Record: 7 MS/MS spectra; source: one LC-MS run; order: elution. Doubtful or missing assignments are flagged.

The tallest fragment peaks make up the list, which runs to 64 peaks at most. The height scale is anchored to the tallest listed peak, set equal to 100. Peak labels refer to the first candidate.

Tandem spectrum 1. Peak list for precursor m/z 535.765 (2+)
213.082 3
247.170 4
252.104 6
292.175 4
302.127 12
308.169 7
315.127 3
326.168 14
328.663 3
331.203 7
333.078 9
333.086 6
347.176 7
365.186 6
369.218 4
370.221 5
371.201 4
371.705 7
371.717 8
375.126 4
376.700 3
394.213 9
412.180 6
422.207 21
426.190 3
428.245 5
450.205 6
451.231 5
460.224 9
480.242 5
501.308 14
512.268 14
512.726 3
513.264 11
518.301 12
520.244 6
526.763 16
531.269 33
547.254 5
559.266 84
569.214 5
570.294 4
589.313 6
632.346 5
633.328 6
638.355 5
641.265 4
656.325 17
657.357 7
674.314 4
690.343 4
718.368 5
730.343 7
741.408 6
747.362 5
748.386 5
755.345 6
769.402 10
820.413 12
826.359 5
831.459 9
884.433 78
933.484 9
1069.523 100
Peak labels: 302.127 (y3 +DPA); 512.268 (y5 +PI); 933.484 (y9); 252.104 (b2 +HN); 365.186 (b3 +L); 422.207 (b4 +G); 559.266 (b5 +H); 656.325 (b6 +P); 328.663 (b6++); 769.402 (b7 +I); 884.433 (b8 +D); 347.176 (b3-H2O); 376.700 (b7-NH3++); 394.213 (a4); 531.269 (a5); 741.408 (a7); 526.763 (parent-H2O++); 308.169 (internal LGH); 326.168 (internal PID)
Interpretation: HNLGHPIDPA
Assignment confidence: 0.99
Also possible: none close
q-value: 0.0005

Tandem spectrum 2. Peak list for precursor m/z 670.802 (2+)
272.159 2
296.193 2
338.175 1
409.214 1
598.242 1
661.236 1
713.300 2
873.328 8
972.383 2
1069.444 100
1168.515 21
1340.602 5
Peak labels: 338.175 (y2 +YR); 409.214 (y3 +A); 713.300 (y6 +C[+57.0215]GS); 873.328 (y7 +C[+57.0215]); 972.383 (y8 +V); 1069.444 (y9 +P); 1168.515 (y10 +V); 272.159 (b3 +TAV); 1340.602 (parent); 296.193 (internal VPV); 661.236 (internal PVC[+57.0215]C[+57.0215]GS)
Interpretation: TAVPVC[+57.0215]C[+57.0215]GSAYR
Assignment confidence: 0.90
Also possible: none close
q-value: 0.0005

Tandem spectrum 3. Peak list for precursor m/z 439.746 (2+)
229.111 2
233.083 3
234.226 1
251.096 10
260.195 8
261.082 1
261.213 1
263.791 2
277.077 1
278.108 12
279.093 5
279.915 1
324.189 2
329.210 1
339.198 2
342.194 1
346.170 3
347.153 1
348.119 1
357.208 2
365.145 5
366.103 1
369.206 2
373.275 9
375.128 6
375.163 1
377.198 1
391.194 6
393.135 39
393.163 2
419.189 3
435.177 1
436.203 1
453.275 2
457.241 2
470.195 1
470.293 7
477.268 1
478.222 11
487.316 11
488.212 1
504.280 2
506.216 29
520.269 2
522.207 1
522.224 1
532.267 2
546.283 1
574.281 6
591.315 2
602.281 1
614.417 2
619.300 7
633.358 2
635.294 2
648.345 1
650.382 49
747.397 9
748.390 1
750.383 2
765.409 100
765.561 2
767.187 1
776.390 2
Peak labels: no ion series assigned
Interpretation: no peptide assigned

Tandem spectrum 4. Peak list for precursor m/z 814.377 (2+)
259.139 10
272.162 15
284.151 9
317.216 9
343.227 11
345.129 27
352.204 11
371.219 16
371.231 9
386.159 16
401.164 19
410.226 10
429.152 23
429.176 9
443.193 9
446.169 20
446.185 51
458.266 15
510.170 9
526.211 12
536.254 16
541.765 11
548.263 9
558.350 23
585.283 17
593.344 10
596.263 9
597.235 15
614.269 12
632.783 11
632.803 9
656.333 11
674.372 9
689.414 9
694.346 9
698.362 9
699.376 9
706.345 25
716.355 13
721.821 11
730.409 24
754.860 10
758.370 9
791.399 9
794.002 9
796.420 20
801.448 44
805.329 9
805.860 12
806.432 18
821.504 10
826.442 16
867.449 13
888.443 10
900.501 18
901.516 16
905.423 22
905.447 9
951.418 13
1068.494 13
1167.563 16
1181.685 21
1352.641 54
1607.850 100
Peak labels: 272.162 (b3 +TVA); 371.231 (b4 +V); 458.266 (b5 +S); 758.370 (b8 +GNE); 905.447 (b9 +F); 1068.494 (b10 +Y); 1167.563 (b11 +V); 1352.641 (b13 +NA); 443.193 (y5-H2O); 805.860 (parent-NH3++)
Interpretation: TVAVSGNEFYVNAAEG
Assignment confidence: 0.99
Also possible: none close
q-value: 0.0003

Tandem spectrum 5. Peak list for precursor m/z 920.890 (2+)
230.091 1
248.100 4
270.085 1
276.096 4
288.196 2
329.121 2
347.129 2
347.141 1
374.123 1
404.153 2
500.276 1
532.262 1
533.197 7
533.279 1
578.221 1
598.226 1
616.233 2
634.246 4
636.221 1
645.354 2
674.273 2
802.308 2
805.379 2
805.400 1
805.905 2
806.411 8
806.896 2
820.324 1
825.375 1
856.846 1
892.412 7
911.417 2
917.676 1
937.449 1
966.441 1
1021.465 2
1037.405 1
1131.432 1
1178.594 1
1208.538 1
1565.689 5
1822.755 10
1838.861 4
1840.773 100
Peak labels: 288.196 (y2 +IR); 532.262 (y4 +DE); 645.354 (y5 +L); 805.379 (y6 +C[+57.0215]); 892.412 (y7 +S); 1021.465 (y8 +E); 1565.689 (y13); 276.096 (b2 +[+43.0058]-MT); 347.141 (b3 +A); 404.153 (b4 +G); 533.197 (b5 +E); 634.246 (b6 +T); 820.324 (b7 +W); 329.121 (b3-H2O); 616.233 (b6-H2O); 802.308 (b7-H2O); 248.100 (a2); 1840.773 (parent)
Interpretation: [+43.0058]-MTAGETWESC[+57.0215]LDEIR
Assignment confidence: 0.85
Also possible: none close
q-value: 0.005

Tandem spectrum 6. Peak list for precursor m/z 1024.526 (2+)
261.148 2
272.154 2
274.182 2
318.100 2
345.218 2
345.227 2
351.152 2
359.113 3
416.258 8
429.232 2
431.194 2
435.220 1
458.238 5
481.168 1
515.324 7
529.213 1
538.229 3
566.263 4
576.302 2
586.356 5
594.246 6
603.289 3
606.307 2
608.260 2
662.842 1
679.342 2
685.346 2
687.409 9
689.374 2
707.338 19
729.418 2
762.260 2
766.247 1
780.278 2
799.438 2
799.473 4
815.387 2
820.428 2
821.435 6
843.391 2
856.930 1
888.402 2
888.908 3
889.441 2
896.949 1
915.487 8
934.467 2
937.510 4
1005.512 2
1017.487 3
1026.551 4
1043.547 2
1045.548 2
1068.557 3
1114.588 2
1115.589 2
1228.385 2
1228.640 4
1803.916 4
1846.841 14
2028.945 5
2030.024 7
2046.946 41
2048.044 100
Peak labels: 345.227 (y3 +GVR[+14.0157]); 416.258 (y4 +A); 515.324 (y5 +V); 729.418 (y7 +DV); 915.487 (y9 +GE); 1043.547 (y10 +Q); 1114.588 (y11 +A); 1228.640 (y12 +N); 707.338 (b6); 820.428 (b7 +I); 934.467 (b8 +N); 1005.512 (b9 +A); 606.307 (y12-NH3++); 662.842 (y13-NH3++); 2048.044 (parent); 1115.589 (y11 isotope)
Interpretation: LM[+15.9949]GEFLINAQGEDVVAGVR[+14.0157]
Assignment confidence: 0.80
Also possible: none close

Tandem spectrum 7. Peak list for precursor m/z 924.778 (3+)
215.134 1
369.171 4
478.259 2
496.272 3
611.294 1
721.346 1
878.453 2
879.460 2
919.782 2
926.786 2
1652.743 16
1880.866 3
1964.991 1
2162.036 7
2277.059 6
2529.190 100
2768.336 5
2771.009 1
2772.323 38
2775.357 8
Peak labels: 1652.743 (y14); 1880.866 (y16 +LD); 2162.036 (y19 +PAI); 2277.059 (y20 +D); 496.272 (b5); 611.294 (b6 +D); 478.259 (b5-H2O); 215.134 (a2); 2772.323 (parent)
Interpretation: ELPGVDPAILDPRDTYADAAEWETK
Assignment confidence: 0.60
Also possible: none close

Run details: Proteolysis: trypsin.